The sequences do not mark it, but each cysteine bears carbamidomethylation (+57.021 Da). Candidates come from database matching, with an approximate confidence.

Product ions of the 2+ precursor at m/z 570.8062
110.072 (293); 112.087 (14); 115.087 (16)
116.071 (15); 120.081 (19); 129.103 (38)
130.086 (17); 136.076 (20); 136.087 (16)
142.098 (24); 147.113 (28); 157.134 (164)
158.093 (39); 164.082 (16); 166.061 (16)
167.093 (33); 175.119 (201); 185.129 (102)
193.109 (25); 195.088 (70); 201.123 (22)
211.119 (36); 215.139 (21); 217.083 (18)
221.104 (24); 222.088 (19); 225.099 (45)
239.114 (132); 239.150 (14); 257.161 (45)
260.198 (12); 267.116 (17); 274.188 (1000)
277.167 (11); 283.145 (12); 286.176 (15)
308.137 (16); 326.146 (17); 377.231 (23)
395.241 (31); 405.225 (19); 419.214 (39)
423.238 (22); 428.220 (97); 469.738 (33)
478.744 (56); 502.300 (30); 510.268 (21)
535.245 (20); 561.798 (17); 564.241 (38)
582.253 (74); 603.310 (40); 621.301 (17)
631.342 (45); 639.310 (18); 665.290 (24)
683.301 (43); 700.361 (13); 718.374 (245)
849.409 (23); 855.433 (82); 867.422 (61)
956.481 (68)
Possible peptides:
* ALTHSELDVR (prob. 99%)
Modifications: none | Theoretical neutral mass: 1139.5935 Da | Precursor error: +3.8 ppm | Explained intensity: 81% | Cleavages seen: 7 of 9
Labelled peaks:
- 110.072: imm(H)
- 112.087: imm(R-NH3)
- 157.134: a2
- 158.093: y1-NH3
- 175.119: y1
- 185.129: b2
- 211.119: internal TH-CO
- 215.139: internal LT
- 217.083: internal SE
- 221.104: internal TH-H2O
- 225.099: internal HS
- 239.114: internal TH
- 257.161: y2-NH3
- 274.188: y2
- 286.176: b3
- 308.137: internal THS-H2O
- 326.146: internal THS
- 395.241: a4
- 405.225: b4-H2O
- 419.214: y7-H2O++
- 423.238: b4
- 428.220: y7++
- 469.738: y8-H2O++
- 478.744: y8++
- 502.300: y4
- 510.268: b5
- 561.798: precursor-H2O++
- 621.301: b6-H2O
- 631.342: y5
- 639.310: b6
- 700.361: y6-H2O
- 718.374: y6
- 849.409: b8-H2O
- 855.433: y7
- 867.422: b8
- 956.481: y8

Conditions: Sample from Homo sapiens. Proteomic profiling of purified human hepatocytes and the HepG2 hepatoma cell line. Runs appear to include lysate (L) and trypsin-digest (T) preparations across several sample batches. Conditions of this sample: method: Q Exactive, LC-MS/MS. The protein sample was treated with trypsin for digestion. Ion dissociation was performed by HCD.